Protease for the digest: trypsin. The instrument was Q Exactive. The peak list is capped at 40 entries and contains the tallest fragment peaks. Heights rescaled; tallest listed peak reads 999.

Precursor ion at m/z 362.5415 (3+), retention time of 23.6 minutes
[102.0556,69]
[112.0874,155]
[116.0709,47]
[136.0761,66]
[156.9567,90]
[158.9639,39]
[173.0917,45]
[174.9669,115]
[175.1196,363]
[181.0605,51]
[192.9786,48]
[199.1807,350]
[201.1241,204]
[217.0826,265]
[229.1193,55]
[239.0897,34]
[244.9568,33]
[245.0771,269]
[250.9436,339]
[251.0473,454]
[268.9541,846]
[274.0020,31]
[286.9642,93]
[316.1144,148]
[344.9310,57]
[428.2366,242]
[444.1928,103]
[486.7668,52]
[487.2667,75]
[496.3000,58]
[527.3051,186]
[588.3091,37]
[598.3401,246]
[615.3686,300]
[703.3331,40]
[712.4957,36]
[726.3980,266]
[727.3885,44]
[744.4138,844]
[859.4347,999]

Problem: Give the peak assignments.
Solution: 175.1196 (y1 +R); 615.3686 (y5); 744.4138 (y6 +E); 859.4347 (y7 +D); 486.7668 (y8 2+ +I); 428.2366 (y3-NH3); 527.3051 (y4-NH3); 598.3401 (y5-NH3); 726.3980 (y6-H2O); 727.3885 (y6-NH3); 199.1807 (a2); 201.1241 (int. ID-CO); 217.0826 (int. DE-CO); 229.1193 (int. ID); 245.0771 (int. DE); 316.1144 (int. DEA); 102.0556 (immonium E); 112.0874 (immonium R-NH3)

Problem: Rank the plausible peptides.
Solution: LIDEAVNRR, 0.99

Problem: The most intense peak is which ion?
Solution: m/z 859.4347 = y7; the last 7 residues (DEAVNRR), charge 1+.

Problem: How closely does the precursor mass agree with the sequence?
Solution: The error is +3.5 ppm relative to the theoretical m/z of 362.5402.